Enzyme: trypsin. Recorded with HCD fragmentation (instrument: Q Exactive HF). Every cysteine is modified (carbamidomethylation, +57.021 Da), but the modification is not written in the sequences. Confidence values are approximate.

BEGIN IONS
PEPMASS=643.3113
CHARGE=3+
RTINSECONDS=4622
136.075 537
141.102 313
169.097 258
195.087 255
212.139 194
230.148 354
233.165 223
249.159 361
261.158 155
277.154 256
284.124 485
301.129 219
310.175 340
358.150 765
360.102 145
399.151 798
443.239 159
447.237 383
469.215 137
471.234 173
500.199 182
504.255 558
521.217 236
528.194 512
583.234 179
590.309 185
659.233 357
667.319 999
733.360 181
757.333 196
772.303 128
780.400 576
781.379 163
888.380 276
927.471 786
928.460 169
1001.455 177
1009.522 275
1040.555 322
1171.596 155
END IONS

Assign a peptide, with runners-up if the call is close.
  TKPADDEMLFIYGHYK: 0.99

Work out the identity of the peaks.
y(2) at 310.18 | y(3) at 447.24 | y(4) at 504.26 | y(5) at 667.32 | y(6) at 780.40 | y(7) at 927.47 | y(8) at 1040.56 | y(9) at 1171.60 | b(2) at 230.15 | b(7) at 757.33 | b(8) at 888.38 | b(9) at 1001.46 | b(2)-18 at 212.14 | int(PA-28) at 141.10 | int(PA) at 169.10 | int(GH) at 195.09 | int(LF-28) at 233.17 | int(IY-28) at 249.16 | int(LF) at 261.16 | int(IY) at 277.15 | int(PAD) at 284.12 | int(HY) at 301.13 | int(YGH) at 358.15 | int(DDE) at 360.10 | int(PADD) at 399.15 | int(IYGH) at 471.23 | int(YGHY) at 521.22 | int(PADDE) at 528.19 | int(PADDEM) at 659.23 | Y immonium at 136.08

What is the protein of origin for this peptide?
Acyl-CoA-binding protein (REEP5, A0ABI7WN12), residues 108 to 123.